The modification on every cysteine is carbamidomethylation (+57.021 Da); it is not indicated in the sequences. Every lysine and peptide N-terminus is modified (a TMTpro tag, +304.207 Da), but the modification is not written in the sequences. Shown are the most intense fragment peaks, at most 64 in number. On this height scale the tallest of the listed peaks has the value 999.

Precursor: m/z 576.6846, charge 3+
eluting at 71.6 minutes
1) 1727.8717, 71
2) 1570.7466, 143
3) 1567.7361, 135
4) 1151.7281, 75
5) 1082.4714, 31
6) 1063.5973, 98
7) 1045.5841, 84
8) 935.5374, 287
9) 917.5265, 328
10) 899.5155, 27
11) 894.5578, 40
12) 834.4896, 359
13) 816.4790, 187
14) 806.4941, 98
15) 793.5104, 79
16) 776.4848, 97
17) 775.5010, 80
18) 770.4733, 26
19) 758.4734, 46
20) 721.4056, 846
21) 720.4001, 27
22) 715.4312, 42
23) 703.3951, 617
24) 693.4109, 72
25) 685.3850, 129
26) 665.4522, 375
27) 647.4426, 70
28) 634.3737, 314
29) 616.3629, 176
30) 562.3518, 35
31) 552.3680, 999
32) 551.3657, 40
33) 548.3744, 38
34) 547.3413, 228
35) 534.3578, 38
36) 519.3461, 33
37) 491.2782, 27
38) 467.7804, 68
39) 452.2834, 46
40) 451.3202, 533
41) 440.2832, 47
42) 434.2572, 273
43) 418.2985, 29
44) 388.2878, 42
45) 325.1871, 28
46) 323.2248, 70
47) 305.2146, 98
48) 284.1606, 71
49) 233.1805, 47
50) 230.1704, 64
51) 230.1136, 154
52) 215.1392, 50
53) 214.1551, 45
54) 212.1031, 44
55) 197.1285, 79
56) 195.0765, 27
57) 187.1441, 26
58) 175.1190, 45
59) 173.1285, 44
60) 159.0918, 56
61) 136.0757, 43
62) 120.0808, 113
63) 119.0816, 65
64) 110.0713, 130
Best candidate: EISSLTQLTK
Confidence in the match: very strong, 99%
Modifications: only the fixed ones
Formula: C64[13C]14H136N14[15N]4O24
Precursor mass error: -0.4 ppm
Cleavages seen: 9 of 9
Protein's organism: Rattus norvegicus
Observed mass: 1727.032 Da
Order not shown by the fragments: none
Fragment matches:
451.3202: y1
552.3680: y2
665.4522: y3
793.5104: y4
894.5578: y5
434.2572: b1
547.3413: b2
634.3737: b3
721.4056: b4
834.4896: b5
935.5374: b6
1063.5973: b7
534.3578: y2-H2O
647.4426: y3-H2O
775.5010: y4-H2O
776.4848: y4-NH3
616.3629: b3-H2O
703.3951: b4-H2O
816.4790: b5-H2O
917.5265: b6-H2O
1045.5841: b7-H2O
519.3461: a2
693.4109: a4
806.4941: a5
187.1441: int LT-CO
197.1285: int LT-H2O
212.1031: int TQ-H2O
215.1392: int LT
230.1136: int TQ
305.2146: whole tag

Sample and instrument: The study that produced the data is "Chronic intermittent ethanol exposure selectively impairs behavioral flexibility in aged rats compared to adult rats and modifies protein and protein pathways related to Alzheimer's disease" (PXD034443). Species: Rattus norvegicus. The peptides result from digestion with trypsin. MS instrument: Q Exactive HF.